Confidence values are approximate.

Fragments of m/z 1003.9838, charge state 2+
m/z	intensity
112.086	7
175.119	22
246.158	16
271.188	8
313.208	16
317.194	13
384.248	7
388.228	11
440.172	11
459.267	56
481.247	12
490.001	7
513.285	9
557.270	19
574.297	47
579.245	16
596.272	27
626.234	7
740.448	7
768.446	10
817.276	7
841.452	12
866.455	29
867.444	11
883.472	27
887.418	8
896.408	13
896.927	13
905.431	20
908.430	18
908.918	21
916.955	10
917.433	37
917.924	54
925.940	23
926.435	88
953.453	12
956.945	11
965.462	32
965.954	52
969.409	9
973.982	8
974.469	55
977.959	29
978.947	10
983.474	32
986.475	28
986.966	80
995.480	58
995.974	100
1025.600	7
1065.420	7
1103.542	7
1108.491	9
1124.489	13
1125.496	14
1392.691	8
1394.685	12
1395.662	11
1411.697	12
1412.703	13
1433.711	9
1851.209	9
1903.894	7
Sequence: RRAEAAIDAAAEADDAAAAR with a sodium ion in place of a proton (+21.982 Da) (unlocalised)
Certainty: 90%
Observed mass: 2005.953 Da
Fragment annotation:
112.086	7	imm(R-NH3)
175.119	22	y(1)
246.158	16	y(2)
271.188	8	none
313.208	16	b(2)
317.194	13	y(3)
384.248	7	b(3)
388.228	11	y(4)
440.172	11	none
459.267	56	y(5)
481.247	12	none
490.001	7	none
513.285	9	b(4)
557.270	19	none
574.297	47	none
579.245	16	y(6)-NH3
596.272	27	y(6)
626.234	7	none
740.448	7	a(7)
768.446	10	b(7)
817.276	7	none
841.452	12	none
866.455	29	b(8)-NH3
867.444	11	none
883.472	27	b(8)
887.418	8	none
896.408	13	none
896.927	13	none
905.431	20	none
908.430	18	b(19)-NH3²⁺
908.918	21	none
916.955	10	none
917.433	37	y(19)-NH3²⁺
917.924	54	none
925.940	23	y(19)²⁺
926.435	88	none
953.453	12	none
956.945	11	none
965.462	32	none
965.954	52	none
969.409	9	none
973.982	8	none
974.469	55	none
977.959	29	none
978.947	10	none
983.474	32	none
986.475	28	none
986.966	80	none
995.480	58	p-NH3²⁺
995.974	100	p-NH3²⁺ 13C
1025.600	7	none
1065.420	7	none
1103.542	7	none
1108.491	9	none
1124.489	13	y(12)
1125.496	14	y(12) 13C
1392.691	8	none
1394.685	12	b(14)-NH3
1395.662	11	none
1411.697	12	b(14)
1412.703	13	b(14) 13C
1433.711	9	none
1851.209	9	none
1903.894	7	none

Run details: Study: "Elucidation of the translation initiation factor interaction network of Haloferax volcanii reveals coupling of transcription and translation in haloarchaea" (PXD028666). The biological material was derived from Haloferax volcanii. Digestion protease: trypsin. These are HCD spectra acquired on LTQ Orbitrap Velos.